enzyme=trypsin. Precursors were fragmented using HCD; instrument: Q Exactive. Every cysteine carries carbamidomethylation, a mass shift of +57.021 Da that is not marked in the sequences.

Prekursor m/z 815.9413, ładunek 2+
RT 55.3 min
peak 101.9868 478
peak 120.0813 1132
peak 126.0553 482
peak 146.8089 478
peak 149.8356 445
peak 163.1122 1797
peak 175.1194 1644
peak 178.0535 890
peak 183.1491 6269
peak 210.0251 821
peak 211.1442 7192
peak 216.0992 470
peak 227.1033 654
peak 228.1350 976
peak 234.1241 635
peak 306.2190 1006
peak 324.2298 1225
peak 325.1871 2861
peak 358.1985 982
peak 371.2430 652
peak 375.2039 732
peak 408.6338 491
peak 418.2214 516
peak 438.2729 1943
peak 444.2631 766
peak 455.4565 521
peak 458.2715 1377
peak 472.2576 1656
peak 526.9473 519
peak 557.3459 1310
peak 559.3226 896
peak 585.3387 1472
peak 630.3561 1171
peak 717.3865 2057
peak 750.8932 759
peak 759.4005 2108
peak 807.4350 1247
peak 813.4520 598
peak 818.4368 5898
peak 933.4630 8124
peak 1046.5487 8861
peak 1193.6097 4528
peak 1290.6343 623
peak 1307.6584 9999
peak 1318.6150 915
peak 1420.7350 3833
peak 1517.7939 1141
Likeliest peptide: LPINFLDTSATSPVR
Reliability: very strong, 99%
Modifications: none
Theoretical neutral mass: 1629.8726 Da
Mass error: -2.8 ppm
Bonds covered: 13 of 14
Order not fixed by the main ion series: P13-V14
Fragment assignments:
120.0813 imm F
175.1194 y1
183.1491 a2
211.1442 b2
228.1350 internal IN
306.2190 b3-H2O
324.2298 b3
325.1871 internal PIN
371.2430 y3
375.2039 internal INF
438.2729 b4
458.2715 y4
472.2576 internal PINF
557.3459 a5
559.3226 y5
585.3387 b5
630.3561 y6
717.3865 y7
750.8932 y14-NH3++
759.4005 y14++
807.4350 precursor-NH3++
813.4520 b7
818.4368 y8
933.4630 y9
1046.5487 y10
1193.6097 y11
1290.6343 y12-NH3
1307.6584 y12
1420.7350 y13
1517.7939 y14